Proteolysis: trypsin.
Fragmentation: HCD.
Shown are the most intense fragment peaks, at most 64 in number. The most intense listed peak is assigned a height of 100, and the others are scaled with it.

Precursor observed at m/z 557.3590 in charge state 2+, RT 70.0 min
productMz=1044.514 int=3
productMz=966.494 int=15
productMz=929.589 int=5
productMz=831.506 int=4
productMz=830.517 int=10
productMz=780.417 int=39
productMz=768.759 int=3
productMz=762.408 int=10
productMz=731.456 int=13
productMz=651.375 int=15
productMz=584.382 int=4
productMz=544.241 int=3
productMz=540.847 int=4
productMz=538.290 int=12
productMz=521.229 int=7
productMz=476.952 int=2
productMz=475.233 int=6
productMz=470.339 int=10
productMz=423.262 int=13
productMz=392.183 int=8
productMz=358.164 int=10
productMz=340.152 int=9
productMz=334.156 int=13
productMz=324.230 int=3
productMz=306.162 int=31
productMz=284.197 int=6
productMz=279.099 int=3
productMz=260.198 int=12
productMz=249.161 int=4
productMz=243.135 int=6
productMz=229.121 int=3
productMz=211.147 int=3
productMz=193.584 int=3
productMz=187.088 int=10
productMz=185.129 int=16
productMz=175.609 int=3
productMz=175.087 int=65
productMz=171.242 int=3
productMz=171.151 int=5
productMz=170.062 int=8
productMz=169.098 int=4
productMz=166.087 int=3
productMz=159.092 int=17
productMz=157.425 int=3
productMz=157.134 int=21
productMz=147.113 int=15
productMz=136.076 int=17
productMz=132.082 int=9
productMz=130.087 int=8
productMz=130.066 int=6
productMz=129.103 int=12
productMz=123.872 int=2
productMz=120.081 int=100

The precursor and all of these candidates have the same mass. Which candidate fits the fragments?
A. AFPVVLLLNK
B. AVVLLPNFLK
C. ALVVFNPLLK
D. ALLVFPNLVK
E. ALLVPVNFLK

Result: C, ALVVFNPLLK. Series b and y, matched ions: 1 for A, 3 for B, 9 for C, 3 for D and 4 for E.

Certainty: firm
Fragment annotation:
120.08	imm. F
129.10	y1-H2O
130.09	y1-NH3
147.11	y1
157.13	a2
185.13	b2
260.20	y2
284.20	b3
324.23	internal PLL
470.34	y4
584.38	y5
731.46	y6
830.52	y7
929.59	y8
Another precursor seems to contribute: FWELDYLK (2+, m/z 557.29): b2 334.16, y3 423.26, y4 538.29, y5 651.38, y6 780.42, y7 966.49